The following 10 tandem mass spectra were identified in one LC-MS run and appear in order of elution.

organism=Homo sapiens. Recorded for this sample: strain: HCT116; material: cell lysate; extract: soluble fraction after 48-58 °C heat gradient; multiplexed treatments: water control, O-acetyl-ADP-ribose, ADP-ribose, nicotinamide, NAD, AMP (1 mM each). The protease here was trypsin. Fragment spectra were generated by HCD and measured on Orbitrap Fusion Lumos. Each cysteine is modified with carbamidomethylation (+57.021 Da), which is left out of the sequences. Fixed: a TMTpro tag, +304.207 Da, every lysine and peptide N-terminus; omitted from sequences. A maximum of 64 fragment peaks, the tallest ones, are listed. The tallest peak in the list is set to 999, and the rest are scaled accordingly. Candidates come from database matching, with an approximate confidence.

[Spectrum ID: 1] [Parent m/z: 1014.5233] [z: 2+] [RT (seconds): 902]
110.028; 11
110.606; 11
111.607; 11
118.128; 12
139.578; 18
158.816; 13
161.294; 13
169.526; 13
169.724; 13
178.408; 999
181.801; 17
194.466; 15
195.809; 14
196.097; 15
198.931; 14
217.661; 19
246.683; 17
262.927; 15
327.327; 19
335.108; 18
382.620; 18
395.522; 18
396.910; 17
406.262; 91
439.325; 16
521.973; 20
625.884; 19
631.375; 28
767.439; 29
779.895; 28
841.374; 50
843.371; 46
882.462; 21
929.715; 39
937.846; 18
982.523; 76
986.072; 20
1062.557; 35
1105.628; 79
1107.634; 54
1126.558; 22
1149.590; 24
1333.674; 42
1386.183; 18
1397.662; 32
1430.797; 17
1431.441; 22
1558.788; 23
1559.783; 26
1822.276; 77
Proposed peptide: TPQPSSPM[+15.9949]DQMGK
Reliability: 90%
PTMs: oxidation on M8
Source protein: AT-rich interactive domain-containing protein 1A (ARID1A, O14497)
Measured neutral mass: 2027.032 Da
Explained peaks:
b1: 406.262
b3: 631.375
y4: 767.439
y5: 882.462
b7-NH3: 982.523
y7-CH4SO: 1062.557
y7: 1126.558
y8-CH4SO: 1149.590
y10-CH4SO: 1333.674
y10: 1397.662
y12-CH4SO: 1558.788
y12-CH4SO isotope: 1559.783

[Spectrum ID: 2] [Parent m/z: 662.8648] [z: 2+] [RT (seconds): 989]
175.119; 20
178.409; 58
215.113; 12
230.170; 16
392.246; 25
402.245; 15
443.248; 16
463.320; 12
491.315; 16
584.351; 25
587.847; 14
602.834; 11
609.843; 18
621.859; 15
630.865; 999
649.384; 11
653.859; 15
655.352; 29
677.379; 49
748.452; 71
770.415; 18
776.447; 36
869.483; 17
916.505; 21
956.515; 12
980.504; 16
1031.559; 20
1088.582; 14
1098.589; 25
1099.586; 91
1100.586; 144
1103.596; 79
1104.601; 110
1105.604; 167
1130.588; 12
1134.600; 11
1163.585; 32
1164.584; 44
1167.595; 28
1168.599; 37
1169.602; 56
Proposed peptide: SVGEVM[+15.9949]GIGR
Reliability: 90%
PTMs: oxidation on M6
Source protein: Multifunctional protein CAD (CAD, P27708)
Measured neutral mass: 1323.715 Da
Explained peaks:
y1: 175.119
y2-NH3: 215.113
b1: 392.246
y4: 402.245
a2: 463.320
b2: 491.315
y6-CH4SO: 584.351
precursor-CH4SO^2: 630.865
a4: 649.384
precursor-H2O^2: 653.859
b4: 677.379
a5: 748.452
y8-CH4SO: 770.415
b5: 776.447
y9-CH4SO: 869.483
b7-CH4SO: 916.505
b7: 980.504

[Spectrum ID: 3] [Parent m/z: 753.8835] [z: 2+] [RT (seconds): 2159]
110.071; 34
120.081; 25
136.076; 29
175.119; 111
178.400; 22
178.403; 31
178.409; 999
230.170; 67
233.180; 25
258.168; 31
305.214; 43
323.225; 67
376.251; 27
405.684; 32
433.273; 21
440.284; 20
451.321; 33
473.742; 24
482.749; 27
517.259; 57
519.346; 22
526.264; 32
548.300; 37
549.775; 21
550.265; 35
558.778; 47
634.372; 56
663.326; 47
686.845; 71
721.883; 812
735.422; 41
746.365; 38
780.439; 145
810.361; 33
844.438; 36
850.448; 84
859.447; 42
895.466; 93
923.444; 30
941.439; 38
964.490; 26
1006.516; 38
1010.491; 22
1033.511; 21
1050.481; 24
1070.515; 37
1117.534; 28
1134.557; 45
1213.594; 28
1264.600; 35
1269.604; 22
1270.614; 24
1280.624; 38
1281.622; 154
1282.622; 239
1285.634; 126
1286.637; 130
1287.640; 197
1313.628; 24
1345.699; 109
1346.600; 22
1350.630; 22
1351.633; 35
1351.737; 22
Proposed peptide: QDDM[+15.9949]LFYVR
Reliability: 90%
PTMs: oxidation on M4
Source protein: Uncharacterized protein KIAA0930 (KIAA0930, Q6ICG6)
Measured neutral mass: 1505.752 Da
Explained peaks:
Imm-F: 120.081
Imm-Y: 136.076
y1: 175.119
tag ion: 305.214
b1: 433.273
b2: 548.300
b3: 663.326
precursor-CH4SO^2: 721.883
b4-CH4SO: 746.365
y6-CH4SO: 780.439
b4: 810.361
y6: 844.438
b5-CH4SO: 859.447
y7-CH4SO: 895.466
b5: 923.444
b6-CH4SO: 1006.516
y8-CH4SO: 1010.491
b6: 1070.515

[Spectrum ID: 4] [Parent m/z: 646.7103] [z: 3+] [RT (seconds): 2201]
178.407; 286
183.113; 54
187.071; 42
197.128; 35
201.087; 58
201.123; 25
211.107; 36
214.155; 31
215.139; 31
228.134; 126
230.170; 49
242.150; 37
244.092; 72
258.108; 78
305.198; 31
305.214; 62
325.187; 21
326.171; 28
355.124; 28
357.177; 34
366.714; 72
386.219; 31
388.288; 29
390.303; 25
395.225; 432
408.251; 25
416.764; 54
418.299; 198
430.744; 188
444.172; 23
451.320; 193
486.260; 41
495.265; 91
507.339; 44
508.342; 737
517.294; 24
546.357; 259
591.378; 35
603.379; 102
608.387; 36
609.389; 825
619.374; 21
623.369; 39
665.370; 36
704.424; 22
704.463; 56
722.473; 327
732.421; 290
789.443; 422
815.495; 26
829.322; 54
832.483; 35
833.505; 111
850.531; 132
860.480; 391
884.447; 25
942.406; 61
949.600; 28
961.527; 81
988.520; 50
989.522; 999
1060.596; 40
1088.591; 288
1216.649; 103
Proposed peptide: LQGEGAEVQLTGK
Reliability: 99%
PTMs: only the fixed ones
Source protein: Serine dehydratase-like (SDSL, Q96GA7)
Measured neutral mass: 1937.109 Da
Explained peaks:
internal GE: 187.071
internal LT-H2O: 197.128
internal AE: 201.087
internal QL-CO: 214.155
internal LT: 215.139
internal VQ: 228.134
internal QL: 242.150
internal GEG: 244.092
internal EGA: 258.108
y3^2: 305.198
tag ion: 305.214
internal EVQ: 357.177
a1: 390.303
y5-H2O^2: 416.764
b1: 418.299
y1: 451.320
y2: 508.342
b2: 546.357
y3-H2O: 591.378
b3: 603.379
y3: 609.389
a4: 704.424
y4-H2O: 704.463
y4: 722.473
b4: 732.421
b5: 789.443
a6: 832.483
y5-NH3: 833.505
y5: 850.531
b6: 860.480
y6: 949.600
a7: 961.527
b7: 989.522
a8: 1060.596
b8: 1088.591
b9: 1216.649

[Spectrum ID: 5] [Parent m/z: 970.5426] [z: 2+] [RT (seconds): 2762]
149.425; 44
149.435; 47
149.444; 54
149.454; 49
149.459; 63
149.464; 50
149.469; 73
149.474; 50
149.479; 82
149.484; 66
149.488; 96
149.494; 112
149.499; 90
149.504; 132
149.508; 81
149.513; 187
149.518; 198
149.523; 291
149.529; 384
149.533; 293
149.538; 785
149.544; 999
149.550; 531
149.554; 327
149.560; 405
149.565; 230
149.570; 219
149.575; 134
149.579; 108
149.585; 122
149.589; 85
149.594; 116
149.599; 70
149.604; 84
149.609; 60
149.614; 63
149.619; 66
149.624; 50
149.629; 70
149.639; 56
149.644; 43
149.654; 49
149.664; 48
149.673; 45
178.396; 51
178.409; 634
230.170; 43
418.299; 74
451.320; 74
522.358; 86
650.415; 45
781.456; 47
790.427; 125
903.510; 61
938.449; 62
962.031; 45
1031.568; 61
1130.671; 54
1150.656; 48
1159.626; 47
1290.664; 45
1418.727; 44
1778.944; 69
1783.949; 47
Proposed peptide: LEQDLQQMQAK
Reliability: 90%
PTMs: only the fixed ones
Source protein: Nucleoprotein TPR (TPR, P12270)
Measured neutral mass: 1939.071 Da
Explained peaks:
b1: 418.299
y1: 451.320
y2: 522.358
y3: 650.415
y4: 781.456
b4: 790.427
b5: 903.510
precursor-NH3^2: 962.031
b6: 1031.568
y7: 1150.656
b7: 1159.626
b8: 1290.664
b9: 1418.727

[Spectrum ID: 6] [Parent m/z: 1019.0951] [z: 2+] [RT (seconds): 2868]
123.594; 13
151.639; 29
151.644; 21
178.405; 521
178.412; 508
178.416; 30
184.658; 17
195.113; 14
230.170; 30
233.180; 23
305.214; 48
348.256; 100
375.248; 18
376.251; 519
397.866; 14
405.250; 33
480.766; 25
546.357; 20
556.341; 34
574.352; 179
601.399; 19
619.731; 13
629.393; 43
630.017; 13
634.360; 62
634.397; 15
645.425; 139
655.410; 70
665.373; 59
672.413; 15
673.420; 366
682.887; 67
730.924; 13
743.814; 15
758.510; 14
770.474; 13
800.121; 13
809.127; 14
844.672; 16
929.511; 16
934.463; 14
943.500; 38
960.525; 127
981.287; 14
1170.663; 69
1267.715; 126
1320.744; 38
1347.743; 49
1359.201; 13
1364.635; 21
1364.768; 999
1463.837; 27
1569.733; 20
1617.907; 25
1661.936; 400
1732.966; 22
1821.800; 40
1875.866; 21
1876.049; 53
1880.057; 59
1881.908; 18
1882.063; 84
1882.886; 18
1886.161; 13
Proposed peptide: APTVPPPLPPTPPQPAR
Reliability: 90%
PTMs: only the fixed ones
Source protein: SH3 domain-binding protein 1 (SH3BP1, Q9Y3L3)
Measured neutral mass: 2036.176 Da
Explained peaks:
internal PP: 195.113
tag ion: 305.214
a1: 348.256
b1: 376.251
internal PPPL: 405.250
y9^2: 480.766
a3: 546.357
b3-H2O: 556.341
b3: 574.352
y12^2: 634.360
a4: 645.425
b4-H2O: 655.410
y6: 665.373
b4: 673.420
y13^2: 682.887
b5: 770.474
y9-NH3: 943.500
y9: 960.525
y11: 1170.663
y12: 1267.715
y13-NH3: 1347.743
y13: 1364.768
y14: 1463.837
y16: 1661.936

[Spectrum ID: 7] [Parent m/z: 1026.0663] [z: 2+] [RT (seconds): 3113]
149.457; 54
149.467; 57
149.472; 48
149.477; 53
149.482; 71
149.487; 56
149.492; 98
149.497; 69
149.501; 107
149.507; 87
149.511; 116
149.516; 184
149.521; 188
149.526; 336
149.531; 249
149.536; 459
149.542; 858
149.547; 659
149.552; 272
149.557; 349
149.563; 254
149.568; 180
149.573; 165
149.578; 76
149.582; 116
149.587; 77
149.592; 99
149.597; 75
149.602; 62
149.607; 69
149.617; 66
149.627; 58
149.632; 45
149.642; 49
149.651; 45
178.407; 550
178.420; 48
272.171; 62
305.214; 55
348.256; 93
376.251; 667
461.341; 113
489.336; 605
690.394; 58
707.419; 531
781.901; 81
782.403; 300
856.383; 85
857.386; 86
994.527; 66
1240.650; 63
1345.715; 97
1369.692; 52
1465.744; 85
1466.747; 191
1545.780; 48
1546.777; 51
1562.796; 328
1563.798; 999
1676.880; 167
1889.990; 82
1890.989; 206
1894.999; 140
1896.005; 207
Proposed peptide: ALPPEQQFEPPLQPR
Reliability: 90%
PTMs: only the fixed ones
Source protein: 2-aminoethanethiol dioxygenase (ADO, Q96SZ5)
Measured neutral mass: 2050.118 Da
Explained peaks:
y2: 272.171
tag ion: 305.214
a1: 348.256
b1: 376.251
a2: 461.341
b2: 489.336
y6-NH3: 690.394
y6: 707.419
y13^2: 781.901
y12: 1465.744
y13-NH3: 1545.780
y13-NH3 isotope: 1546.777
y13: 1562.796

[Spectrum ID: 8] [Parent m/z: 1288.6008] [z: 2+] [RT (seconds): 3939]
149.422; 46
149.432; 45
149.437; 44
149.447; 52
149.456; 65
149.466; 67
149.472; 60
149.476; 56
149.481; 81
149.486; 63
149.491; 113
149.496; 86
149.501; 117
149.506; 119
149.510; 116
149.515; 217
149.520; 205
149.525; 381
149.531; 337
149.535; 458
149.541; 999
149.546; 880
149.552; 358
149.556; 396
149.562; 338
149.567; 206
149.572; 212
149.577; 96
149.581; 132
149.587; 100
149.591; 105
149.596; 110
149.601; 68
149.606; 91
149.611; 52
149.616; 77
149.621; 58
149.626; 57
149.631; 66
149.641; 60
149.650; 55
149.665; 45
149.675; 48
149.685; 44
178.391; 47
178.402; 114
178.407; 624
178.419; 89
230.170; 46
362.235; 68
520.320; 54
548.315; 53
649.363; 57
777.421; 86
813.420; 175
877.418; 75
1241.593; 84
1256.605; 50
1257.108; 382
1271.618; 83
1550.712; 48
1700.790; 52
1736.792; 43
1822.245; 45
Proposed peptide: GWTQWYDLTEDGTRPQAM[+15.9949]T
Reliability: 90%
PTMs: oxidation on M18
Source protein: Extended synaptotagmin-2 (ESYT2, A0FGR8)
Measured neutral mass: 2575.187 Da
Explained peaks:
b1: 362.235
a2: 520.320
b2: 548.315
b3: 649.363
b4: 777.421
y8-CH4SO: 813.420
y8: 877.418
b7: 1241.593
precursor-CH4SO^2: 1256.605
y12-CH4SO: 1271.618

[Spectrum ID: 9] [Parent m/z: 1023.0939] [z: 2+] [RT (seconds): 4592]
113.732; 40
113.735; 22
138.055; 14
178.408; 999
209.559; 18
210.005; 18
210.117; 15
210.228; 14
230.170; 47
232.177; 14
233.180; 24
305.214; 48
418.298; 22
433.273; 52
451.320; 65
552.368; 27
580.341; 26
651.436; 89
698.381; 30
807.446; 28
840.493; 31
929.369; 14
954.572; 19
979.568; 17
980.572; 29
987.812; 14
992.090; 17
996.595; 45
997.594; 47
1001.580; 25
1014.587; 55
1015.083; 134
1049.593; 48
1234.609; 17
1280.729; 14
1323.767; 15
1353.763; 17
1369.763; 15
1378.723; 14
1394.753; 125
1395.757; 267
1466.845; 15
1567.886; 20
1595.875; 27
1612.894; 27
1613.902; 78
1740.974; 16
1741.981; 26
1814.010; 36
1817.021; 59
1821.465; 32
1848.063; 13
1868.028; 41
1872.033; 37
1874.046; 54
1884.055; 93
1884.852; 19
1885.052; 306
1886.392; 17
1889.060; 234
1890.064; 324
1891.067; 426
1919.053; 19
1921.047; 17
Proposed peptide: QFLFRPWDVTK
Reliability: 90%
PTMs: only the fixed ones
Source protein: Ubiquitin-like modifier-activating enzyme 1 (UBA1, P22314)
Measured neutral mass: 2044.173 Da
Explained peaks:
tag ion: 305.214
b1: 433.273
y1: 451.320
y2: 552.368
b2: 580.341
y3: 651.436
b4: 840.493
b5-NH3: 979.568
b5: 996.595
b5 isotope: 997.594
precursor-NH3^2: 1014.587
y6: 1049.593
b8: 1394.753

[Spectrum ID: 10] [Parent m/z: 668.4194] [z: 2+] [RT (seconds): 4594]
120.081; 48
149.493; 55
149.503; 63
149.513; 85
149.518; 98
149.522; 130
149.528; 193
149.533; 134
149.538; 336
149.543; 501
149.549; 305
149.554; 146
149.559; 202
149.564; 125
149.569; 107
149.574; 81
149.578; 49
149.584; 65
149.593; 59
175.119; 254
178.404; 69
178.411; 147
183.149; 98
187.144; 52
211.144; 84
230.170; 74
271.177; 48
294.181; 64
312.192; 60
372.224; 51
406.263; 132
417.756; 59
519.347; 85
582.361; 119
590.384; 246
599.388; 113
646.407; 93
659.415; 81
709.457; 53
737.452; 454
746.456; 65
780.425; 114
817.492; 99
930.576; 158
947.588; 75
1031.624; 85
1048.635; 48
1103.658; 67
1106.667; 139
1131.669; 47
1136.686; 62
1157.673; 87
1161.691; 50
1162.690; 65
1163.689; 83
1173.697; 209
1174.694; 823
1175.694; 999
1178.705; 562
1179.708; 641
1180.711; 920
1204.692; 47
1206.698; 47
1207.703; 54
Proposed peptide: TLAFPLTIR
Reliability: 99%
PTMs: only the fixed ones
Source protein: Endothelial protein C receptor (PROCR, Q9UNN8)
Measured neutral mass: 1334.824 Da
Explained peaks:
Imm-F: 120.081
y1: 175.119
y2-NH3: 271.177
y3-NH3: 372.224
b1: 406.263
b2: 519.347
y5-NH3: 582.361
b3: 590.384
y5: 599.388
precursor-H2O^2: 659.415
a4: 709.457
b4: 737.452
y6: 746.456
y7: 817.492
y8: 930.576
b6: 947.588
b7: 1048.635